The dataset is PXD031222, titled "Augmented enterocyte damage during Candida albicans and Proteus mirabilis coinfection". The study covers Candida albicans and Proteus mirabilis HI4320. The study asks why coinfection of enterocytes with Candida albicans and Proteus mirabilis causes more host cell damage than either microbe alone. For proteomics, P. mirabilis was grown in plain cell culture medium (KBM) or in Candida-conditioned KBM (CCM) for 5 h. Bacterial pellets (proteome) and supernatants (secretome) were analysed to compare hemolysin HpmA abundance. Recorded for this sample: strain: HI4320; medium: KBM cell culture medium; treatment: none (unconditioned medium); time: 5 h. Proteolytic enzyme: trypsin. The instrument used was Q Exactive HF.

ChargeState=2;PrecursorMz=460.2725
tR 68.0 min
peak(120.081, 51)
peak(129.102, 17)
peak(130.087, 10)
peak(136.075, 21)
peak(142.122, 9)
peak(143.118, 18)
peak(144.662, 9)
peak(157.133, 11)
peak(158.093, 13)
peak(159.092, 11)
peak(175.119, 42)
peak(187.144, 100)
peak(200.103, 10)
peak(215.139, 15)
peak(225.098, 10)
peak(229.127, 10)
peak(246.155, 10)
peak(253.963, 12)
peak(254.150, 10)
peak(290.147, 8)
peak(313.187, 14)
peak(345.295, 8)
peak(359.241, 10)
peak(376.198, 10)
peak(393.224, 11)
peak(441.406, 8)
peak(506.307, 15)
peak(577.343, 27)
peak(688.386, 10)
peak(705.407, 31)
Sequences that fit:
1. TLQALFAR 99%
PTMs: none | Chemical formula: C42H70N12O11 | Intensity explained: 68% | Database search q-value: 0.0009 | Organism: Proteus mirabilis | Neutral mass: 918.530 Da | Order not shown by the fragments: T1-L2
Fragment ions:
peak(120.081, 51) (F immonium)
peak(129.102, 17) (?)
peak(130.087, 10) (?)
peak(136.075, 21) (?)
peak(142.122, 9) (?)
peak(143.118, 18) (?)
peak(144.662, 9) (?)
peak(157.133, 11) (?)
peak(158.093, 13) (y1-NH3)
peak(159.092, 11) (?)
peak(175.119, 42) (y1)
peak(187.144, 100) (a2)
peak(200.103, 10) (QA internal)
peak(215.139, 15) (b2)
peak(225.098, 10) (?)
peak(229.127, 10) (y2-NH3)
peak(246.155, 10) (y2)
peak(253.963, 12) (?)
peak(254.150, 10) (?)
peak(290.147, 8) (?)
peak(313.187, 14) (LQA internal)
peak(345.295, 8) (?)
peak(359.241, 10) (?)
peak(376.198, 10) (y3-NH3)
peak(393.224, 11) (y3)
peak(441.406, 8) (?)
peak(506.307, 15) (y4)
peak(577.343, 27) (y5)
peak(688.386, 10) (y6-NH3)
peak(705.407, 31) (y6)